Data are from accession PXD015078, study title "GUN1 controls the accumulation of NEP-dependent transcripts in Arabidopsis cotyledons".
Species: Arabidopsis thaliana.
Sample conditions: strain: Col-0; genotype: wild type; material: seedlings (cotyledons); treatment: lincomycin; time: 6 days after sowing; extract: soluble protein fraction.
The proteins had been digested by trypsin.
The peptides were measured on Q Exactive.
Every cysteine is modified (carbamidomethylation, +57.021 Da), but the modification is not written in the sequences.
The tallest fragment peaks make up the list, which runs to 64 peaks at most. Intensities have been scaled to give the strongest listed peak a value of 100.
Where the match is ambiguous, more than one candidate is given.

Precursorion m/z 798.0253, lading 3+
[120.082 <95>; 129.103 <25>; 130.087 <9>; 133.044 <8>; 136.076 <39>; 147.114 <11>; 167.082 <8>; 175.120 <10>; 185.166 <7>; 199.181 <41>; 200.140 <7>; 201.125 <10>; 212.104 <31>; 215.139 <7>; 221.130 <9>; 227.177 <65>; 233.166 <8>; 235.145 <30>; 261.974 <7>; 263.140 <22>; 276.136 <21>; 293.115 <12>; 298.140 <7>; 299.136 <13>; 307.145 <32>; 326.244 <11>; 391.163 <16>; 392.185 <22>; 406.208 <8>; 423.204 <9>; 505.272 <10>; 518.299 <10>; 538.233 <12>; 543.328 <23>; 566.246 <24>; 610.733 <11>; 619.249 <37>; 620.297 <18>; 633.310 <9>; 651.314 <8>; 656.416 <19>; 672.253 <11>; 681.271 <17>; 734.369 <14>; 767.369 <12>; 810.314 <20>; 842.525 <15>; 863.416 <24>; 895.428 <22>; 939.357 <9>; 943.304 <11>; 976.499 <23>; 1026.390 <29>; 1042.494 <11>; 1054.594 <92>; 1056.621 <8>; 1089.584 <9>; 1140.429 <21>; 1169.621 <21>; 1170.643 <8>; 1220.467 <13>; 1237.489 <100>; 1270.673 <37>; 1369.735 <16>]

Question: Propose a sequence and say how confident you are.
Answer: VYEIDFQFIPNSEEDCVCK, 99%

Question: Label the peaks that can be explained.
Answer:
mz,ion
147.114,y1
307.145,y2
406.208,y3
566.246,y4
681.271,y5
810.314,y6
939.357,y7
1026.390,y8
1140.429,y9
1237.489,y10
619.249,y10^2
263.140,b2
392.185,b3
505.272,b4
620.297,b5
767.369,b6
895.428,b7
1042.494,b8
129.103,y1-18
130.087,y1-17
1220.467,y10-17
610.733,y10-17^2
235.145,a2
212.104,int(PN)
276.136,int(FQ)
293.115,int(YE)
299.136,int(PNS)
391.163,int(DFQ)
423.204,int(FQF)
538.233,int(DFQF)
672.253,int(PNSEED)
120.082,immonium F
133.044,immonium C(cam)
136.076,immonium Y

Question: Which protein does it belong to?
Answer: Major latex protein, putative (At3g26450, Q9LIN0), residues 98 to 116.